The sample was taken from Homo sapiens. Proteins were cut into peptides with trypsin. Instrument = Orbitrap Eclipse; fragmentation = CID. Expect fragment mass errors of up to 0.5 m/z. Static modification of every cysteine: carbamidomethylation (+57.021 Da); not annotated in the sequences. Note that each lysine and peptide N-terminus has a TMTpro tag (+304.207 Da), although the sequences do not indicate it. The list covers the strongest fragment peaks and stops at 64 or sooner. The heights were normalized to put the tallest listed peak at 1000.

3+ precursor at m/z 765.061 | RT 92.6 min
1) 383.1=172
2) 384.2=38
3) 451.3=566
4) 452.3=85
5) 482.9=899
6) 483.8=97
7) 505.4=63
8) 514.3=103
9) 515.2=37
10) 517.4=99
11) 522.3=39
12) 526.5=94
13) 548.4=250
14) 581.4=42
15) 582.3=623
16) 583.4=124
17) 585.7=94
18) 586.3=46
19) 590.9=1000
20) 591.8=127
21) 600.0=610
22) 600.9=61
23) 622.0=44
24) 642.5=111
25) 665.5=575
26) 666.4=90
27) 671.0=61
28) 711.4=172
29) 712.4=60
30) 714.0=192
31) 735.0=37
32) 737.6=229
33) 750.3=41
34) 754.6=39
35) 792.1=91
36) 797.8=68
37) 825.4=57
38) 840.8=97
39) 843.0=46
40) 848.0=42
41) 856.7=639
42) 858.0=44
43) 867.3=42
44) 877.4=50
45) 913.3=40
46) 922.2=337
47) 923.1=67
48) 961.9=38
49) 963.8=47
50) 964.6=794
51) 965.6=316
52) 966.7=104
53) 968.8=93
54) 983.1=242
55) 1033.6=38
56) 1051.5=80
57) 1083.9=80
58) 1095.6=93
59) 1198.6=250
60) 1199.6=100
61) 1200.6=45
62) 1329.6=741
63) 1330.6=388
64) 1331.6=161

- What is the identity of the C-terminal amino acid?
  Residue: lysine (K).

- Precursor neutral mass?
  M = (m/z − 1.00728) × 3 = 2292.161 Da.

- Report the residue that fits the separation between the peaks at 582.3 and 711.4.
  Measured gap 129.1 versus residue mass 129.0: a match to glutamate (E).

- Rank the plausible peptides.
  VWNMDTFMPVGEMK (0.99)

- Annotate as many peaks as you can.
  590.9 [b7-H2O^2] | 482.9 [y6^2] | 964.6 [y6] | 1329.6 [b8] | 856.7 [b12^2] | 582.3 [y2] | 600.0 [b7^2] | 665.5 [b8^2] | 451.3 [y1] | 1330.6 [b8+i] | 922.2 [b13^2] | 965.6 [y6+i] | 548.4 [y7^2] | 1198.6 [b7] | 714.0 [b9^2] | 711.4 [y3] | 583.4 [y2+i] | 1199.6 [b7+i] | 526.5 [b6^2] | 1095.6 [y7] | 792.1 [b11^2] | 452.3 [y1+i] | 1051.5 [b6] | 712.4 [y3+i] | 622.0 [y8^2] | 750.3 [y4-H2O] | 754.6 [b10-H2O^2] | 1033.6 [b6-H2O]

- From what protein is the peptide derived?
  Kinesin-like protein KIF21A (KIF21A, Q7Z4S6), residues 1610 to 1623.

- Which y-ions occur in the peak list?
  y1, y2, y3, y6, y7 and y8.

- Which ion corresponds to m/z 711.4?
  At m/z 711.4: y3, corresponding to the last 3 residues (EMK), charge 1+.

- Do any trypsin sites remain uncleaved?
  Count: 0.